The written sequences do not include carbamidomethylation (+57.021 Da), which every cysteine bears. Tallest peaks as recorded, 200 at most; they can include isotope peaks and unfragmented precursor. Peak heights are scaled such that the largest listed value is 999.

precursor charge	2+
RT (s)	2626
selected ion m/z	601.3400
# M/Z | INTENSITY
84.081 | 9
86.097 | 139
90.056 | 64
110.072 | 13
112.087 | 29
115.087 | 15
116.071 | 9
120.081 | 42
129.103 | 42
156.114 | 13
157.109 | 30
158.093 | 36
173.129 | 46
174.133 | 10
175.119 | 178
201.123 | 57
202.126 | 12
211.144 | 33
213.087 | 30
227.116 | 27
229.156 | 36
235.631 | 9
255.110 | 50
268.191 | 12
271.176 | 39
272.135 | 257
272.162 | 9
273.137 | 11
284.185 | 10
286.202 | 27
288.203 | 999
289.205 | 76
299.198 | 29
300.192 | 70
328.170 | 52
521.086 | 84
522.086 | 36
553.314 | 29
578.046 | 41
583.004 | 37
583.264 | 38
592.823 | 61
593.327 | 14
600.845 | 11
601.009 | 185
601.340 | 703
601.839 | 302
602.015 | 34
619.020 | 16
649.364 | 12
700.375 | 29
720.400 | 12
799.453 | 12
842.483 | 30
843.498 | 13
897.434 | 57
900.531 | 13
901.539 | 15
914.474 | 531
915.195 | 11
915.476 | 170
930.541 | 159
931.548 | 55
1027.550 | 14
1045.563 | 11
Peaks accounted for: y1 +R = 175.119 | y2 +L = 288.203 | y5 +FVD = 649.364 | y6 +A = 720.400 | y8 +PL = 930.541 | y9 +D = 1045.563 | b2 +RD = 272.135 | b5 +PLA = 553.314 | b6 +F = 700.375 | b7 +V = 799.453 | b8 +D = 914.474 | b9 +L = 1027.550 | y1-18 = 157.109 | y1-17 = 158.093 | y2-17 = 271.176 | b2-17 = 255.110 | b8-17 = 897.434 | p-17^2 = 592.823 | p^2 = 601.340 | PL internal = 211.144 | DP internal = 213.087 | imm L/I = 86.097 | imm R-17 = 112.087 | imm F = 120.081 | b2+i = 273.137 | y2+i = 289.205 | p-17^2+i = 593.327 | p^2+i = 601.839 | b8+i = 915.476 | y8+i = 931.548
Peptide candidates:
#1 RDPLAFVDLR | 99%
Mods: none
Elemental formula: C54H88N16O15
Monoisotopic mass: 1200.6615 Da
Precursor mass error: +3.3 ppm
Protein: Uncharacterized protein (MXAN_2426, Q1D9M7)
Location: 239-248
Organism: Myxococcus xanthus
Precursor neutral mass: 1200.665 Da

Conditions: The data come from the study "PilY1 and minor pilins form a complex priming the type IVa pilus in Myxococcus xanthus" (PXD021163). Material from Myxococcus xanthus DK 1622 was analysed. The sample: strain: DK1622 derivative. Protease: trypsin. The mass spectrometer was Q Exactive.